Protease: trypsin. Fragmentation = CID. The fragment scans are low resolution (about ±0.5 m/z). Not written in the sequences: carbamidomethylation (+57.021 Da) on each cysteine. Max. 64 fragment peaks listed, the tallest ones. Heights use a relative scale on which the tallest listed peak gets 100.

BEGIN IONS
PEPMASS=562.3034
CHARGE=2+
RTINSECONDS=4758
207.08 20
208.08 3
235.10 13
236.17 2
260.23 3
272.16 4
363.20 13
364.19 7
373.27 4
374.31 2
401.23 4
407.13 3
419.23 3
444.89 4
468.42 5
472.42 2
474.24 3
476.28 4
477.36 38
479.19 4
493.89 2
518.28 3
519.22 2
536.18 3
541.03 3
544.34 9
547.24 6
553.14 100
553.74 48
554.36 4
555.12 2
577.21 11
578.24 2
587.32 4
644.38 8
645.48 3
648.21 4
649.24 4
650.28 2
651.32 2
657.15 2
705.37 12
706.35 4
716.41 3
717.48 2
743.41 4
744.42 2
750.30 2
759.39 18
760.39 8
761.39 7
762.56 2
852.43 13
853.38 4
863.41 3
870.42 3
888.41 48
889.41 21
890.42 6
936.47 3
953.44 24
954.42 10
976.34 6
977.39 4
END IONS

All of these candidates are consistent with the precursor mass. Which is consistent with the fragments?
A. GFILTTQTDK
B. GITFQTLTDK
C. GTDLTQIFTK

Candidate B.

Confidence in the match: 0.99
Explained peaks:
272.16,b3
363.20,y3
401.23,b4-18
419.23,b4
476.28,y4
477.36,y8(2+)
547.24,b5
553.14,prec-18(2+)
577.21,y5
578.24,y5 13C
705.37,y6
706.35,y6 13C
743.41,b7-18
761.39,b7
762.56,b7 13C
852.43,y7
853.38,y7 13C
936.47,y8-17
953.44,y8
954.42,y8 13C